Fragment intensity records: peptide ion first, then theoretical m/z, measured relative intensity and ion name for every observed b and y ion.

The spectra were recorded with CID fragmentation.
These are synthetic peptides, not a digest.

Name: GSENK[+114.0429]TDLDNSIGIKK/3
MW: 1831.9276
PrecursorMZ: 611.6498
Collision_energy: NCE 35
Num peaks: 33
274.1034 20 b3
275.2078 80 y2
323.2183 20 y6²⁺
366.1696 10 b6²⁺
380.2398 360 y7²⁺
388.2918 40 y3
423.6830 20 b7²⁺
437.7533 110 y8²⁺
445.3133 320 y4
480.2251 30 b8²⁺
494.2953 699 y9²⁺
537.7385 40 b9²⁺
551.8088 250 y10²⁺
558.3973 999 y5
602.3326 420 y11²⁺
630.2842 130 b5
638.2760 30 b11²⁺
645.4294 160 y6
694.8181 50 b12²⁺
723.4016 410 y12²⁺
731.3318 70 b6
759.4723 240 y7
780.4230 539 y13²⁺
843.9183 50 b15²⁺
844.9443 500 y14²⁺
846.3588 220 b7
874.4993 170 y8
959.4429 30 b8
987.5833 40 y9
1074.4698 70 b9
1102.6102 30 y10
1203.6580 20 y11
1558.7344 10 b14

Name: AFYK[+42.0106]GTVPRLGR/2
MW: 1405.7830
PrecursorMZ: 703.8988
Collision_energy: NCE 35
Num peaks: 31
219.1128 60 b2
232.1404 80 y2
345.2245 200 y3
349.2270 50 y6²⁺
355.6790 30 b6²⁺
382.1761 180 b3
399.7509 60 y7²⁺
405.2133 70 b7²⁺
428.2616 220 y8²⁺
453.7396 30 b8²⁺
501.3256 50 y4
513.3143 360 y9²⁺
531.7902 30 b9²⁺
552.2817 170 b4
588.3322 50 b10²⁺
594.8460 999 y10²⁺
598.3784 879 y5
609.3031 130 b5
616.8430 90 b11²⁺
668.3802 280 y11²⁺
697.4468 140 y6
710.3508 30 b6
798.4944 170 y7
809.4192 100 b7
855.5159 509 y8
906.4720 30 b8
1025.6215 140 y9
1062.5731 210 b9
1175.6571 90 b10
1188.6848 100 y10
1232.6786 460 b11

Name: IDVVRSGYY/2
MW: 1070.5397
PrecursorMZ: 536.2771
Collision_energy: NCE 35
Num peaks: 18
182.0812 370 y1
229.1183 420 b2
328.1867 320 b3
345.1445 170 y2
402.1660 20 y3
422.2216 240 y7²⁺
427.2551 160 b4
445.7402 320 b8²⁺
479.7351 10 y8²⁺
489.1980 210 y4
583.3562 320 b5
645.2991 529 y5
670.3882 70 b6
727.4097 190 b7
744.3675 659 y6
843.4359 999 y7
890.4730 959 b8
958.4629 150 y8

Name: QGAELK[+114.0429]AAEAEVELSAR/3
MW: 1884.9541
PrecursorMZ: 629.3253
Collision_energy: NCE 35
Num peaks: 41
246.1561 260 y2
257.1244 40 b3
288.1610 20 y5²⁺
333.1881 480 y3
337.6952 60 y6²⁺
371.1981 50 b6²⁺
386.1670 90 b4
402.2165 50 y7²⁺
406.7167 40 b7²⁺
437.7351 110 y8²⁺
442.2352 70 b8²⁺
446.2722 589 y4
499.2511 210 b5
502.2564 60 y9²⁺
506.7565 130 b9²⁺
537.7749 180 y10²⁺
542.2751 360 b10²⁺
573.2935 190 y11²⁺
575.3148 999 y5
606.7964 619 b11²⁺
656.3306 919 b12²⁺
674.3832 729 y6
694.3624 190 y12²⁺
720.8519 200 b13²⁺
741.3890 150 b6
750.9045 120 y13²⁺
777.3939 310 b14²⁺
803.4258 370 y7
812.4261 320 b7
815.4258 150 y14²⁺
820.9099 180 b15²⁺
850.9443 70 y15²⁺
856.4285 110 b16²⁺
874.4629 260 y8
879.4550 60 y16²⁺
883.4632 70 b8
1003.5055 120 y9
1012.5058 50 b9
1074.5426 70 y10
1083.5430 20 b10
1212.5854 10 b11

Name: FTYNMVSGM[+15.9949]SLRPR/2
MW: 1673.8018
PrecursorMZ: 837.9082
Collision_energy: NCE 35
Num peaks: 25
272.1717 476 y2
412.1867 95 b3
428.2728 143 y3
460.2426 48 y8²⁺
509.7768 143 y9²⁺
526.2296 238 b4
541.3569 285 y4
575.2970 238 y10²⁺
628.3889 285 y5
632.3185 143 y11²⁺
657.2701 333 b5
702.3259 95 b12²⁺
713.8501 190 y12²⁺
750.8524 285 b13²⁺
756.3385 380 b6
764.3740 999 y13²⁺
775.4243 380 y6
919.4778 238 y8
1018.5462 143 y9
1134.4595 48 b10
1149.5867 48 y10
1247.5435 238 b11
1403.6447 571 b12
1500.6974 190 b13
1527.7406 95 y13

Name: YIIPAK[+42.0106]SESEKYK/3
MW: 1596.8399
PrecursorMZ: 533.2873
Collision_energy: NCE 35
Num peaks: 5
277.1547 170 b2
390.2387 50 b3
604.8115 619 y10²⁺
661.3535 999 y11²⁺
717.8956 50 y12²⁺

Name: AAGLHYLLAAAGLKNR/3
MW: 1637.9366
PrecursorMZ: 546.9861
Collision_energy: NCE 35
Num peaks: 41
200.1030 75 b3
209.1321 30 y3²⁺
265.6741 30 y4²⁺
289.1619 45 y2
294.1848 75 y5²⁺
313.1870 30 b4
329.7034 119 y6²⁺
363.7003 15 b7²⁺
365.2219 89 y7²⁺
400.7405 119 y8²⁺
417.2568 194 y3
420.2423 60 b8²⁺
450.2459 104 b5
455.7609 104 b9²⁺
457.2825 89 y9²⁺
491.2794 194 b10²⁺
513.8246 343 y10²⁺
526.7980 790 b11²⁺
530.3409 373 y4
555.3087 60 b12²⁺
587.3624 373 y5
595.3562 522 y11²⁺
611.8508 104 b13²⁺
613.3093 224 b6
658.3995 328 y6
663.8857 716 y12²⁺
675.8983 104 b14²⁺
720.4277 164 y13²⁺
726.3933 999 b7
729.4366 179 y7
732.9197 30 b15²⁺
748.9384 358 y14²⁺
784.4570 104 y15²⁺
800.4737 104 y8
839.4774 89 b8
910.5145 119 b9
913.5578 45 y9
981.5516 89 b10
1026.6418 45 y10
1052.5887 15 b11
1109.6102 30 b12

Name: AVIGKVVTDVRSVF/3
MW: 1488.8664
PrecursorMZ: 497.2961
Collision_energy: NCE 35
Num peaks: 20
166.0863 70 y1
171.1128 80 b2
284.1969 30 b3
334.2287 10 b7²⁺
384.7525 20 b8²⁺
412.2191 50 y7²⁺
442.2660 50 b9²⁺
461.7533 10 y8²⁺
469.3133 40 b5
508.2878 20 y4
568.3817 20 b6
569.8508 20 b11²⁺
603.8457 160 y11²⁺
607.3562 30 y5
613.3668 30 b12²⁺
660.3877 999 y12²⁺
662.9010 480 b13²⁺
667.4501 30 b7
722.3832 40 y6
823.4308 20 y7